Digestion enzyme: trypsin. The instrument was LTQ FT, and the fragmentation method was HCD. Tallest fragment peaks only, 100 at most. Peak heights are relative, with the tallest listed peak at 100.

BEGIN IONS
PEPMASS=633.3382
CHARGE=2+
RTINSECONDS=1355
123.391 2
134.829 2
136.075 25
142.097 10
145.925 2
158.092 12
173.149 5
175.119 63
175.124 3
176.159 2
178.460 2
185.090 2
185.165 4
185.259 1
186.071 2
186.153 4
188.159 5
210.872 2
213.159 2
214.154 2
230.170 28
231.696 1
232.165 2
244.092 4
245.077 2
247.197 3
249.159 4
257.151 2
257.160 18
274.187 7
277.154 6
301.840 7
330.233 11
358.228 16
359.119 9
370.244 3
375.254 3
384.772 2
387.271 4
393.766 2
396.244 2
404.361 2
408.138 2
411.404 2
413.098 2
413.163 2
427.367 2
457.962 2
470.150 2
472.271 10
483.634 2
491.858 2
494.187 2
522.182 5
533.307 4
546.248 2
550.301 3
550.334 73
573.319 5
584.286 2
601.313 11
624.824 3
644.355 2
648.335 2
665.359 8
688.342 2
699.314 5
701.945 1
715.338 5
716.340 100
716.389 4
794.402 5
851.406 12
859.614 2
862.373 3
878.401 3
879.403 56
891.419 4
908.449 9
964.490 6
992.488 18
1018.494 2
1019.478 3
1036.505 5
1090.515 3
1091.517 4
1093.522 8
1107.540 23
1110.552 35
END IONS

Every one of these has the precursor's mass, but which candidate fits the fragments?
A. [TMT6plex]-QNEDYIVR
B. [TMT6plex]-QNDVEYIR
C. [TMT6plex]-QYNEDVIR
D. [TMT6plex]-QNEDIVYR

Option: A; peptide: [TMT6plex]-QNEDYIVR.

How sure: secure, 99%
Peak annotations: 136.075 [imm Y]; 158.092 [y1-NH3]; 175.119 [y1]; 185.165 [int. IV-CO]; 213.159 [int. IV]; 230.170 [intact tag]; 244.092 [int. NE]; 245.077 [int. ED]; 249.159 [int. YI-CO]; 257.160 [y2-NH3]; 274.187 [y2]; 277.154 [int. YI]; 330.233 [a1]; 358.228 [b1]; 359.119 [int. NED]; 370.244 [y3-NH3]; 387.271 [y3]; 408.138 [int. EDY]; 472.271 [b2]; 522.182 [int. NEDY]; 533.307 [y4-NH3]; 550.334 [y4]; 573.319 [a3]; 584.286 [b3-NH3]; 601.313 [b3]; 624.824 [precursor-NH3^2]; 648.335 [y5-NH3]; 665.359 [y5]; 688.342 [a4]; 699.314 [b4-NH3]; 716.340 [b4]; 794.402 [y6]; 851.406 [a5]; 862.373 [b5-NH3]; 879.403 [b5]; 891.419 [y7-NH3]; 908.449 [y7]; 964.490 [a6]; 992.488 [b6]